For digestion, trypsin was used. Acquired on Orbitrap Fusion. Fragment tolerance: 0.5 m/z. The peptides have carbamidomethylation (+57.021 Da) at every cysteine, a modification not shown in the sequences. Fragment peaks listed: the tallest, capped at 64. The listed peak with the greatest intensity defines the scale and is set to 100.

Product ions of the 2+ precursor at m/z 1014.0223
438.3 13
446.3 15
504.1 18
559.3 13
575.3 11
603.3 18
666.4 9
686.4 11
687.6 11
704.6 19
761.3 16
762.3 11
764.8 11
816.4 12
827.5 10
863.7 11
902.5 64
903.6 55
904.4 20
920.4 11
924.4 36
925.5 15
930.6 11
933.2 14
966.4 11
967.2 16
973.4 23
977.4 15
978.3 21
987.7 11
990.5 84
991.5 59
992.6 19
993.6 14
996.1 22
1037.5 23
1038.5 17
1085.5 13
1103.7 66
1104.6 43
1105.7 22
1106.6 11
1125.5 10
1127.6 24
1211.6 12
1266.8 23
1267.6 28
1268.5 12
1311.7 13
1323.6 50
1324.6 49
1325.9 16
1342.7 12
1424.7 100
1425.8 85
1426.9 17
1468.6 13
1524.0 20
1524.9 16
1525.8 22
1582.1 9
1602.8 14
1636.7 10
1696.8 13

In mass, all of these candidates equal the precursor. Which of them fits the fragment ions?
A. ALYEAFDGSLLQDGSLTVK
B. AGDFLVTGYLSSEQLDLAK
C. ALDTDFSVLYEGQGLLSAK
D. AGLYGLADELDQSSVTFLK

Answer: B
b and y ions with a match: 2 for A, 24 for B, 4 for C and 4 for D.

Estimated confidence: confident
Explained peaks:
446.3	y4
559.3	y5
687.6	y6
816.4	y7
990.5	y9
1103.7	y10
1266.8	y11
1323.6	y12
1424.7	y13
1524.0	y14
1636.7	y15
504.1	b5
603.3	b6
704.6	b7
761.3	b8
924.4	b9
1037.5	b10
1211.6	b12
1468.6	b14
1696.8	b16
973.4	y9-17
1085.5	y10-18
686.4	b7-18
575.3	a6
925.5	b9+i
991.5	y9+i
1038.5	b10+i
1104.6	y10+i
1324.6	y12+i
1425.8	y13+i
1524.9	y14+i